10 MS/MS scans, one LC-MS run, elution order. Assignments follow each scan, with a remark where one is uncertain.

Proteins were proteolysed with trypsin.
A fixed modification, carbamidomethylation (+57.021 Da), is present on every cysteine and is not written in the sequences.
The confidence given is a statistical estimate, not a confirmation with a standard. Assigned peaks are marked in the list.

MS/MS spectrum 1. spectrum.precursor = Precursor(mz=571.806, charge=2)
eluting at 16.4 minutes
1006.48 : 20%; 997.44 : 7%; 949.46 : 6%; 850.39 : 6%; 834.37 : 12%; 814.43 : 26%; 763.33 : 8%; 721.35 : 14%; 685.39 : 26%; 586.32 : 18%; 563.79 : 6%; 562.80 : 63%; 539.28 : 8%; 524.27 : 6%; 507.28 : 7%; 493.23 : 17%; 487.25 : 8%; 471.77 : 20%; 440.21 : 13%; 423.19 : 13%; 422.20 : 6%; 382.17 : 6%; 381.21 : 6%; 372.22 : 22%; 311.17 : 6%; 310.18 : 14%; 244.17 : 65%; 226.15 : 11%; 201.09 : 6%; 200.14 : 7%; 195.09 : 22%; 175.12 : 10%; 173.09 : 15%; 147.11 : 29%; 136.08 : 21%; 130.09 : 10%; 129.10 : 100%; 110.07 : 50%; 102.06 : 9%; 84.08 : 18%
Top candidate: none found

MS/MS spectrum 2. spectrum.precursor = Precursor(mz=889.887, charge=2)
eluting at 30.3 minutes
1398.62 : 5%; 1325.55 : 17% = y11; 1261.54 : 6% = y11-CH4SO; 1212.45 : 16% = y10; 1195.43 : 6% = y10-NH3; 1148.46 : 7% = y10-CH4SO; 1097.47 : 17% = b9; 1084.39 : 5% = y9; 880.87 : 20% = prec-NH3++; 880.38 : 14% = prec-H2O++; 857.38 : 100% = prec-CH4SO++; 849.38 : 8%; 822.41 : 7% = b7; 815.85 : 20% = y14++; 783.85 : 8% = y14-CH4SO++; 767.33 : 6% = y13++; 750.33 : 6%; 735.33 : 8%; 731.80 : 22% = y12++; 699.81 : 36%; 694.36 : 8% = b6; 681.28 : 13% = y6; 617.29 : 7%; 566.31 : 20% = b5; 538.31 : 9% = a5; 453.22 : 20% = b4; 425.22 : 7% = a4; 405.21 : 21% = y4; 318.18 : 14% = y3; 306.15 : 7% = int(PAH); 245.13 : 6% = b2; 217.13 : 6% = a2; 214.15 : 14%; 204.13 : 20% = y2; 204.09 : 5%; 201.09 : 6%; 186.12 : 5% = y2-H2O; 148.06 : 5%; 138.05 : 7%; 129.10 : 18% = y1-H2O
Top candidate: FPAHLQQCDM(+15.99)ESNGK with an M+1 precursor (0.99)
Elemental formula: C73H112N22O26S2 | Calculated mass: 1776.7560 Da | Backbone bonds with an ion: 11 of 14

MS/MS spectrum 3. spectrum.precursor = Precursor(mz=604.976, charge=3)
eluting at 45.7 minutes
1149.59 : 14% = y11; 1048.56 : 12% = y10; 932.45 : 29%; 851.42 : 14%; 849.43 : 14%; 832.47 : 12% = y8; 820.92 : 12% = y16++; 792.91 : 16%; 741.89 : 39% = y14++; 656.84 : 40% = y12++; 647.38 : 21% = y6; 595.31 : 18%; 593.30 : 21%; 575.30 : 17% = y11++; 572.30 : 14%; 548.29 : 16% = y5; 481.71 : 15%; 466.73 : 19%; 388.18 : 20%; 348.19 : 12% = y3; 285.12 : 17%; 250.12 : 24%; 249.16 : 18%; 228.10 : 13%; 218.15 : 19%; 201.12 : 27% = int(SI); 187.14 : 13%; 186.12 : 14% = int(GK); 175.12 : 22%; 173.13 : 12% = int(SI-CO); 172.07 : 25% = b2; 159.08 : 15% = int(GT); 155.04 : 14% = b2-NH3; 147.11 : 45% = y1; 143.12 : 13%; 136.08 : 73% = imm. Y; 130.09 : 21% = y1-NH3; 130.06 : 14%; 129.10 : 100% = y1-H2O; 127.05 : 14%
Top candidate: GNGTGLYTTDGKVSINSK with an M+1 precursor (0.99)
Elemental formula: C76H126N22O29 | Calculated mass: 1810.9061 Da | Backbone bonds with an ion: 10 of 17

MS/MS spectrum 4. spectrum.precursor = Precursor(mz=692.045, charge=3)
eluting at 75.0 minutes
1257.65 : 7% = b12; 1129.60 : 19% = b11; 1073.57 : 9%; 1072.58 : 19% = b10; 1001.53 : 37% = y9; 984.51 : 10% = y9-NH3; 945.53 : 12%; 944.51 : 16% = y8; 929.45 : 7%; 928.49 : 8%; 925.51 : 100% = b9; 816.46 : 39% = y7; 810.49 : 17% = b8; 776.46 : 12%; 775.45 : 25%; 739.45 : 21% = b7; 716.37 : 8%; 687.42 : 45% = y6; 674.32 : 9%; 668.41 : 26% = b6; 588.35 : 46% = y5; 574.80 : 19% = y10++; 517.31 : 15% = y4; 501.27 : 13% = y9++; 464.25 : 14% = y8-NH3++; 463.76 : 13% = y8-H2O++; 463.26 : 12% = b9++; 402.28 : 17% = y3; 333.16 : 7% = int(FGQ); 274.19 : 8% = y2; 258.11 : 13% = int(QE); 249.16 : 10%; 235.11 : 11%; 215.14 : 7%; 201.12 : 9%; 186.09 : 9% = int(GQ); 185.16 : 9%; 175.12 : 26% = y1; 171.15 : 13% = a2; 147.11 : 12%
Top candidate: VVRDVVAADFGQEVADKVR with an M+1 precursor (0.99)
Elemental formula: C90H149N27O29 | Calculated mass: 2072.1015 Da | Backbone bonds with an ion: 13 of 18

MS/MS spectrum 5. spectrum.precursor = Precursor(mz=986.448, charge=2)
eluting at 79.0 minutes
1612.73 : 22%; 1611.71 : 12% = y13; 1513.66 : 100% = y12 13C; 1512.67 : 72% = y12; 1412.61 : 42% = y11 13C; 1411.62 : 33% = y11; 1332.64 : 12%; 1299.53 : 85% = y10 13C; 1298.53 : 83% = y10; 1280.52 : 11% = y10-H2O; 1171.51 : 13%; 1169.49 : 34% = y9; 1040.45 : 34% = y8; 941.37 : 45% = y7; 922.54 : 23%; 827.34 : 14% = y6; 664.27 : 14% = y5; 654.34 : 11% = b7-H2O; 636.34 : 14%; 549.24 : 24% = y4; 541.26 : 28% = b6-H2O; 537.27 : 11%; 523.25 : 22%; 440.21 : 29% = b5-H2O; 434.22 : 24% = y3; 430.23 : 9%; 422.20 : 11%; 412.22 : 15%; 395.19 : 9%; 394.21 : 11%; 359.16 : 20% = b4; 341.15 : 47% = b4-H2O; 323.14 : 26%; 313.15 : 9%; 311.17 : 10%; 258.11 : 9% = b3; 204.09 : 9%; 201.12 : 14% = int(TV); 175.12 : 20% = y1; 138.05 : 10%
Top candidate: EGATVTIEEVNYDDCVR with an M+2 precursor (0.99)
Elemental formula: C81H128N22O33S | Calculated mass: 1968.8735 Da | Backbone bonds with an ion: 13 of 16

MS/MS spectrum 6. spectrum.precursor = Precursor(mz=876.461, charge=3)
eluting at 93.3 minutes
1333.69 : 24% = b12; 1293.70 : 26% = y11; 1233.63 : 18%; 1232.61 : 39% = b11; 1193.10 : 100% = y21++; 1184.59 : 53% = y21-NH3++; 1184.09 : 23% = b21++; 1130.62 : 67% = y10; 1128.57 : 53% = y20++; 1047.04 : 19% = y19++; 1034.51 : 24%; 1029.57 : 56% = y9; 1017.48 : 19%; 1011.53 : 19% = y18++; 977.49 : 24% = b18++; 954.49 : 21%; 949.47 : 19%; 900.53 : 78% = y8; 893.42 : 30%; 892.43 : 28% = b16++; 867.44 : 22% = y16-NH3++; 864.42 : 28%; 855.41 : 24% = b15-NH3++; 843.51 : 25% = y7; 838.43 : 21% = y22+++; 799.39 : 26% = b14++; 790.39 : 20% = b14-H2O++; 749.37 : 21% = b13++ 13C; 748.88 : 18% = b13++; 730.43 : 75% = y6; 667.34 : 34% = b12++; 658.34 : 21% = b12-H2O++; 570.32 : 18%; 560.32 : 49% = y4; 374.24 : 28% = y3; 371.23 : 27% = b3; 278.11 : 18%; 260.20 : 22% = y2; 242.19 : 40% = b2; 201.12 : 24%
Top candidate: IKEYADRVEGATYTEGLGIWNIK with an M+1 precursor (0.99)
Elemental formula: C119H184N30O37 | Calculated mass: 2625.3439 Da | Backbone bonds with an ion: 16 of 22

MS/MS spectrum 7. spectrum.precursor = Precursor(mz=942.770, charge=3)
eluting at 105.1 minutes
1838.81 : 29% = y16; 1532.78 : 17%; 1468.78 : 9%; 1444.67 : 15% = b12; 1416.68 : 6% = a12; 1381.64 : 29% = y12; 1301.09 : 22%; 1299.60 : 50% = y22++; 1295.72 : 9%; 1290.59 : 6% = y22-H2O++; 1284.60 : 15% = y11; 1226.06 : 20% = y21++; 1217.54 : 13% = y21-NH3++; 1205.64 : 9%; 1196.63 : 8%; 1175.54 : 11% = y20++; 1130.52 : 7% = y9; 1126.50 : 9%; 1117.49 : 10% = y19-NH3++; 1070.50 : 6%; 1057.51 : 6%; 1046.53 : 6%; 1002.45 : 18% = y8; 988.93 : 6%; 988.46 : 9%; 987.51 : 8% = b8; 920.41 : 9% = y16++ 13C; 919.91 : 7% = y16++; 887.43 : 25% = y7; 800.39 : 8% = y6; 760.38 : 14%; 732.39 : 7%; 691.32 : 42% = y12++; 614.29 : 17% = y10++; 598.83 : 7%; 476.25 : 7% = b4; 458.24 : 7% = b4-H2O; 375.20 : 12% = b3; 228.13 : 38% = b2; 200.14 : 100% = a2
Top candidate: NIFTVQFHPEACPGPQDSSYLFDR with an M+1 precursor (0.90)
Elemental formula: C127H181N33O39S | Calculated mass: 2824.2915 Da | Backbone bonds with an ion: 11 of 23

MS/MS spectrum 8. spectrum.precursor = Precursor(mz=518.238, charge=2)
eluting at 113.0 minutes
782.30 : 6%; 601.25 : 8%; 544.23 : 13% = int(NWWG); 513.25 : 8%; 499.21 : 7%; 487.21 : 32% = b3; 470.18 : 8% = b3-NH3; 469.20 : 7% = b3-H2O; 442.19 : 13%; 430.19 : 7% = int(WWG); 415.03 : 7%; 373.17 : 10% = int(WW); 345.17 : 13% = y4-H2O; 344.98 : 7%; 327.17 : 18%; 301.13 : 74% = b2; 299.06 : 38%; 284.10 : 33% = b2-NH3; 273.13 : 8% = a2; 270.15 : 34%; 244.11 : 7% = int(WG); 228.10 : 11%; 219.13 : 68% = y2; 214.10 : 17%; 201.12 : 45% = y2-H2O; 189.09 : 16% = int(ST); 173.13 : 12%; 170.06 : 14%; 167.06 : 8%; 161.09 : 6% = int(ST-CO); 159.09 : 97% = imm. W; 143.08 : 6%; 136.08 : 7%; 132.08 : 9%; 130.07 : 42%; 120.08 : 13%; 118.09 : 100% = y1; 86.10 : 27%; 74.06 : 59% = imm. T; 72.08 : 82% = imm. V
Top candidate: WNWWGSTV (0.95)
Elemental formula: C51H62N12O12 | Calculated mass: 1034.4610 Da | Backbone bonds with an ion: 4 of 7 | Species: Homo sapiens | Specificity: one end was not made by the enzyme

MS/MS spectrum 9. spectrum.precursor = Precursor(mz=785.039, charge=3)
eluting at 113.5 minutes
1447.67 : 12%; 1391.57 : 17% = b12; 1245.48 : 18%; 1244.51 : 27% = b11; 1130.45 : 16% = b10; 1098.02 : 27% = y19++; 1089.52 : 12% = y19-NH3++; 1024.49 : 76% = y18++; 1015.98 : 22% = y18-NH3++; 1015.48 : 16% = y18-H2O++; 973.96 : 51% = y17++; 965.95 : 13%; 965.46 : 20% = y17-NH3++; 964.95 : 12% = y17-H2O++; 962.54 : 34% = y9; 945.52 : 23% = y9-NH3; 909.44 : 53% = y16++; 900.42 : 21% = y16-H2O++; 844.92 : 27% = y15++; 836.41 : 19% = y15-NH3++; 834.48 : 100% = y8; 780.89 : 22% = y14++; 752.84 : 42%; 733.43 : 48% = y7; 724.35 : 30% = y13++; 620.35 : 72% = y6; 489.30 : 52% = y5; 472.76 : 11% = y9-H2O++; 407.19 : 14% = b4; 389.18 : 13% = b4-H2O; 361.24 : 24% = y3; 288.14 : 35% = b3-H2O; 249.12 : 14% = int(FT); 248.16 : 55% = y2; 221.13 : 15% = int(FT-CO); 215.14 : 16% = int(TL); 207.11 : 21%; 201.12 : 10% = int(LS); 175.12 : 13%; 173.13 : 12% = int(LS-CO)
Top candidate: ASFTEEQLSDNFQTLMGAITK with a sodium ion in place of a proton (+21.982 Da) (unlocalised) (0.90)

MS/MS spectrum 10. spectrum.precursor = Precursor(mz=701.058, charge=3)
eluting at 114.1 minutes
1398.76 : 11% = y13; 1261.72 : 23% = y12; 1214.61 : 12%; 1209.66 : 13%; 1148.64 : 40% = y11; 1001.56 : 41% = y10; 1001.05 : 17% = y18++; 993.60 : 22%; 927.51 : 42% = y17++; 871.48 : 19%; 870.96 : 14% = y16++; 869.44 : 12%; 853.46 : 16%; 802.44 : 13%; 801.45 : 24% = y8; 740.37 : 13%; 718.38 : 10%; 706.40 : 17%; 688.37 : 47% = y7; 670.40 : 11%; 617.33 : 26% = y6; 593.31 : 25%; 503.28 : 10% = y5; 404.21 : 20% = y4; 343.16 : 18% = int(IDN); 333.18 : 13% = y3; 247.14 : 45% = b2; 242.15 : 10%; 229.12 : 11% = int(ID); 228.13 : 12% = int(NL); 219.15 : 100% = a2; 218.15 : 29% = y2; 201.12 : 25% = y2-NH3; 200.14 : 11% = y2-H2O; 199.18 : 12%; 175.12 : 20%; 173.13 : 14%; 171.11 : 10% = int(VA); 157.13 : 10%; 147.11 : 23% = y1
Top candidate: VFIDNLHLFSLLANVADAK with an M+1 precursor (0.99)
Elemental formula: C98H154N24O27 | Calculated mass: 2099.1415 Da | Backbone bonds with an ion: 15 of 18